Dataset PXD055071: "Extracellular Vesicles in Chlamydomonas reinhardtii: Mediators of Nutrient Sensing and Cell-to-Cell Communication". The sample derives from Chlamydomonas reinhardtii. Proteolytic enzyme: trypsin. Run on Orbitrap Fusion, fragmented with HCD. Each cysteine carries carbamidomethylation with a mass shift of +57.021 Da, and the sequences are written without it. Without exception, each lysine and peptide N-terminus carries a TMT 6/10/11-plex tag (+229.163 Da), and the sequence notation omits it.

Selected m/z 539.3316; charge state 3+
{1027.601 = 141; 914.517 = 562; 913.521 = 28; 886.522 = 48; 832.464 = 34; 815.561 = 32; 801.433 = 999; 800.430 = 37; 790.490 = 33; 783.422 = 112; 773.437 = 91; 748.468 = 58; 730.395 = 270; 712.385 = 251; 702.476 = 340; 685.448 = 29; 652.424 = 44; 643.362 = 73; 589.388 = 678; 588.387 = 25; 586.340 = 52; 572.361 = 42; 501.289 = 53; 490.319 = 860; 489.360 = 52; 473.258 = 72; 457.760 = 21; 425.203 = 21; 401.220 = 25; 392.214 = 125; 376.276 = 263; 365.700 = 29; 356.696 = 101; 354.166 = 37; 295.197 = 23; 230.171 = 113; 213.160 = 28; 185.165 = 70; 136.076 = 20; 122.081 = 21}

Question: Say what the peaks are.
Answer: y1 at 376.276, y2 at 490.319, y3 at 589.388, y3^2 at 295.197, y4 at 702.476, y5 at 815.561, b2 at 473.258, b3 at 586.340, b4 at 643.362, b5 at 730.395, b6 at 801.433, b7 at 914.517, b8 at 1027.601, y4-NH3 at 685.448, b5-H2O at 712.385, b6-H2O at 783.422, a6 at 773.437, a7 at 886.522, internal LV-CO at 185.165, internal LV at 213.160, cleaved tag at 230.171

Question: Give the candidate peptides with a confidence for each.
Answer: QDLGSAILVNK
Chance of being right: 99%

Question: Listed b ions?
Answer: b2, b3, b4, b5, b6, b7 and b8.

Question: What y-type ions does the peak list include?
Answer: y1, y2, y3, y4 and y5.

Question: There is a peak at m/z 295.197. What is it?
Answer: Assignment for m/z 295.197: y3^2, i.e. the last 3 residues (VNK), charge 2+.